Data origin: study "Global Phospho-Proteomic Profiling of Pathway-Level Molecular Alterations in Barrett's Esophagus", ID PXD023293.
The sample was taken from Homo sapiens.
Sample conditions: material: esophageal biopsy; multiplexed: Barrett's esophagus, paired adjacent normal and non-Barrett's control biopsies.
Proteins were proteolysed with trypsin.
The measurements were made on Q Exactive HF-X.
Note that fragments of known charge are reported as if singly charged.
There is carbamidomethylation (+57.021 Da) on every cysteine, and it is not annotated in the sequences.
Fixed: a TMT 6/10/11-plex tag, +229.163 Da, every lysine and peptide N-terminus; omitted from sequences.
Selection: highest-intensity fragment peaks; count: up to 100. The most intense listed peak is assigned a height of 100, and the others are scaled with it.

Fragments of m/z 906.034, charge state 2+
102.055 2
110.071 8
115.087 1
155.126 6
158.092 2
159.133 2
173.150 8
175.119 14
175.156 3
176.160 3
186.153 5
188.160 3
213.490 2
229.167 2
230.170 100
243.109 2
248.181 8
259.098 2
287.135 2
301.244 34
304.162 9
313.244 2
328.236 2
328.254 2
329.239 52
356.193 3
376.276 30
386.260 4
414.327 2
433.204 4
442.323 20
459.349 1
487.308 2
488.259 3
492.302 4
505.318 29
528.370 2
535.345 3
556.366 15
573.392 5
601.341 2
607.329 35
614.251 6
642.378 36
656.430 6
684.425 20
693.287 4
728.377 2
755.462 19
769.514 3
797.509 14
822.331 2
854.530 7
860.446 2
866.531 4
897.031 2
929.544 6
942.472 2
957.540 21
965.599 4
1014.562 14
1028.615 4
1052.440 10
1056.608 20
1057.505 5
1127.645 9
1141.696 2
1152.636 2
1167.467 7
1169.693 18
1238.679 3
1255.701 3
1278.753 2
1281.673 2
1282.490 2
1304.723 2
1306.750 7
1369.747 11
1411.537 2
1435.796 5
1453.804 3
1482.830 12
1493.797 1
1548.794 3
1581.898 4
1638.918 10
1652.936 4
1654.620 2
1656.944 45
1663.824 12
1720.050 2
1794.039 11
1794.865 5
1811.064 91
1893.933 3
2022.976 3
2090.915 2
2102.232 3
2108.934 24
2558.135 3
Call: VLNQLCVLHEK - very high
Chemical formula: C75[13C]8H141N19[15N]2O21S
Share of listed intensity explained: 65%
Cleavages seen: 10 of 10
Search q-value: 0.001
Precursor neutral mass: 1810.053 Da
Peak labels: imm. E = 102.055, imm. H = 110.071, cleaved tag = 230.170, NQ internal = 243.109, a1 = 301.244, b1 = 329.239, LNQ internal = 356.193, y1 = 376.276, a2 = 414.327, b2 = 442.323, y2-H2O = 487.308, y2 = 505.318, a3 = 528.370, b3 = 556.366, y3 = 642.378, a4 = 656.430, b4 = 684.425, y4 = 755.462, a5 = 769.514, b5 = 797.509, y5 = 854.530, precursor-H2O²⁺ = 897.031, a6 = 929.544, b6 = 957.540, y6 = 1014.562, a7 = 1028.615, b7 = 1056.608, y7 = 1127.645, a8 = 1141.696, b8 = 1169.693, y8-NH3 = 1238.679, y8 = 1255.701, a9 = 1278.753, b9 = 1306.750, y9 = 1369.747, b10 = 1435.796, y10 = 1482.830, precursor = 1811.064